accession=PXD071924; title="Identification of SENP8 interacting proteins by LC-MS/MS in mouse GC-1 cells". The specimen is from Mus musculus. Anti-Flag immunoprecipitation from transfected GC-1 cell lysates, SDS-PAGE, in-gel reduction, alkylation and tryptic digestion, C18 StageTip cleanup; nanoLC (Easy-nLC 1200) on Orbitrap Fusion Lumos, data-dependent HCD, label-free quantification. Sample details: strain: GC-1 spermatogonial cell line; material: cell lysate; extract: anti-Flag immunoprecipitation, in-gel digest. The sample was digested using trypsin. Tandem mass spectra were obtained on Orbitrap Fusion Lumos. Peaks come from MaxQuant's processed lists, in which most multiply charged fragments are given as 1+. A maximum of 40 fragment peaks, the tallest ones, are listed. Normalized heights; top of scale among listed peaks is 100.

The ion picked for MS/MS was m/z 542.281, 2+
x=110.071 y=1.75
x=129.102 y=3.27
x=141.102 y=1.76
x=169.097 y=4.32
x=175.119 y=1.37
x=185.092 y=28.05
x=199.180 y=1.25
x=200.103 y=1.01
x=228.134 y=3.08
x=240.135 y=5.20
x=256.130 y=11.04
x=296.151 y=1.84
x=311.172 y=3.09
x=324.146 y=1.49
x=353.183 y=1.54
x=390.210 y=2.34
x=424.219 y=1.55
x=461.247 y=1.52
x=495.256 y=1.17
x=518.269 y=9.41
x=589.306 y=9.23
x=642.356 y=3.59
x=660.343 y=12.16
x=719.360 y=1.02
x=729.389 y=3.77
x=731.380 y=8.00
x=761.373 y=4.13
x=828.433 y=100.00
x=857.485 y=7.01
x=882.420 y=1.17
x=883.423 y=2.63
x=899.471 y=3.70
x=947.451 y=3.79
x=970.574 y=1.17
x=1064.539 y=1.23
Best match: [Acetyl]-AAAPAAAGAGASR (99%)
Modifications: acetylation on the N-terminus | Elemental formula: C44H74N16O16 | Bond coverage: 9 of 12 | Species: Mus musculus
Assignments:
x=110.071 y=1.75 [?]
x=129.102 y=3.27 [?]
x=141.102 y=1.76 [int(AP-CO)]
x=169.097 y=4.32 [int(AP)]
x=175.119 y=1.37 [y1]
x=185.092 y=28.05 [b2]
x=199.180 y=1.25 [?]
x=200.103 y=1.01 [int(AAG)]
x=228.134 y=3.08 [a3]
x=240.135 y=5.20 [int(AAP)]
x=256.130 y=11.04 [b3]
x=296.151 y=1.84 [?]
x=311.172 y=3.09 [int(AAPA)]
x=324.146 y=1.49 [?]
x=353.183 y=1.54 [b4]
x=390.210 y=2.34 [y4]
x=424.219 y=1.55 [b5]
x=461.247 y=1.52 [y5]
x=495.256 y=1.17 [b6]
x=518.269 y=9.41 [y6]
x=589.306 y=9.23 [y7]
x=642.356 y=3.59 [?]
x=660.343 y=12.16 [y8]
x=719.360 y=1.02 [?]
x=729.389 y=3.77 [?]
x=731.380 y=8.00 [y9]
x=761.373 y=4.13 [?]
x=828.433 y=100.00 [y10]
x=857.485 y=7.01 [?]
x=882.420 y=1.17 [?]
x=883.423 y=2.63 [?]
x=899.471 y=3.70 [y11]
x=947.451 y=3.79 [?]
x=970.574 y=1.17 [?]
x=1064.539 y=1.23 [?]